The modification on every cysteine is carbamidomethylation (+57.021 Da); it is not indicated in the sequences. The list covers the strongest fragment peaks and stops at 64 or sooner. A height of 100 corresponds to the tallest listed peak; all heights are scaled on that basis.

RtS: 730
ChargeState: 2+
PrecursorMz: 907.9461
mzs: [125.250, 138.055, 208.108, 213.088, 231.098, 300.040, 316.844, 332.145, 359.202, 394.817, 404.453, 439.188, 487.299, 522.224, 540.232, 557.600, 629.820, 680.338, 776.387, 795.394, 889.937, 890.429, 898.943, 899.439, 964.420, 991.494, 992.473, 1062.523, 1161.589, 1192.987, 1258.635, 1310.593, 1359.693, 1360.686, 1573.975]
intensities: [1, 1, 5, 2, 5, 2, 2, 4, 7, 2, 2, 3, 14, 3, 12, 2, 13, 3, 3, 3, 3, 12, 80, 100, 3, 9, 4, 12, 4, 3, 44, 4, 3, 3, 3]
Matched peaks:
359.20 → y_3+
487.30 → y_4+
776.39 → y_7+
991.49 → y_9+
1062.52 → y_10+
1161.59 → y_11+
1258.64 → y_12+
629.82 → y_12++
1359.69 → y_13+
680.34 → y_13++
795.39 → y_15++
208.11 → b_2-H2O+
439.19 → b_4-NH3+
540.23 → b_5-NH3+
1310.59 → b_13-H2O+
898.94 → precursor-H2O++
899.44 → precursor-NH3++
213.09 → internal-TE-H2O
231.10 → internal-TE
332.15 → internal-TET
1360.69 → y_13+ 13C
Best candidate: QPTETPVASQSSDKPSR (confidence 0.99)
Modified residues: none
Intensity explained: 89%
Source protein: Cell division cycle-associated protein 3 (CDCA3, Q99618)
Measured neutral mass: 1813.878 Da
Residues the ladder does not order: Q1-P2, T3-E4, S9-Q10, S11-D13, P15-R17

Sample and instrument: This one is from Homo sapiens. Experimental condition: run type: fraction series; strain: MHCC97H; material: cells; health: hepatocellular carcinoma; method: Q Exactive, data-dependent LC-MS/MS; fraction: fraction 17. The technique used to fragment the peptides was HCD.